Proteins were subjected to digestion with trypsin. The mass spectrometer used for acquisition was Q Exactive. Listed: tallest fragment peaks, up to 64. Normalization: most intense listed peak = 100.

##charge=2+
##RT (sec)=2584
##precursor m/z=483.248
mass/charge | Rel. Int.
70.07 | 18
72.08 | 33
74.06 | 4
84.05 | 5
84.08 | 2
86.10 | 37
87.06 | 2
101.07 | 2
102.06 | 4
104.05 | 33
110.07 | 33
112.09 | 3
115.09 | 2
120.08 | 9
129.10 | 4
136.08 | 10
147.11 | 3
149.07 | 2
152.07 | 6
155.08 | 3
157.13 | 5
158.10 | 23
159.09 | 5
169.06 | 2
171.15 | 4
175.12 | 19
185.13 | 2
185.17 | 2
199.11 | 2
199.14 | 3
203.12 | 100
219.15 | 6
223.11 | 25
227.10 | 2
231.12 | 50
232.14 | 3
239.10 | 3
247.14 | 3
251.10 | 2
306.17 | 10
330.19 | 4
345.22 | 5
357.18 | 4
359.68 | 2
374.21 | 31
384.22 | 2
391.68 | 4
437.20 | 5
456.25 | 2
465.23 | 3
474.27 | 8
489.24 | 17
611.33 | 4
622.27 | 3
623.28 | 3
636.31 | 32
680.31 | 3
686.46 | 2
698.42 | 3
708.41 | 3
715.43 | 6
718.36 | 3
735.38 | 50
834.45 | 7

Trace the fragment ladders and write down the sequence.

For the precursor at m/z 483.248 in charge state 2+, the neutral mass is 964.481 Da.

The y series is read from the C-terminus and starts from water plus a proton (19.018):
y1 175.12: +156.10 = R
y? 374.21: +199.09 = a gap (could be A + Q, in either order)
y? 489.24: +115.03 = D
y? 636.31: +147.07 = F
y? 735.38: +99.07 = V
y? 834.45: +99.07 = V
Gap from the last y ion to MH+: 131.04 = M

Take a proton (1.007) as the start and read the b series from the N-terminus:
b2 231.12: +230.11 = a gap (could be M + V, in either order)
b3 330.19: +99.07 = V

From these steps alone: MVVFD[199.09 Da]R.

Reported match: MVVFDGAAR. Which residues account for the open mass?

199.09 Da is GAA, whose residues add up to 199.096.
Its calculated mass is 964.480 Da, and the precursor gives 964.481.

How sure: confident, 99%
Fragment matches: y(1) = 175.12; y(4) = 374.21; y(5) = 489.24; y(6) = 636.31; y(7) = 735.38; y(8) = 834.45; b(2) = 231.12; b(3) = 330.19; y(7)-NH3 = 718.36; y(7)-NH3 2+ = 359.68; a(2) = 203.12; internal VV-CO = 171.15; internal VV = 199.14; internal VF-CO = 219.15; internal VF = 247.14; imm(V) = 72.08; imm(M) = 104.05; imm(R-NH3) = 112.09; imm(F) = 120.08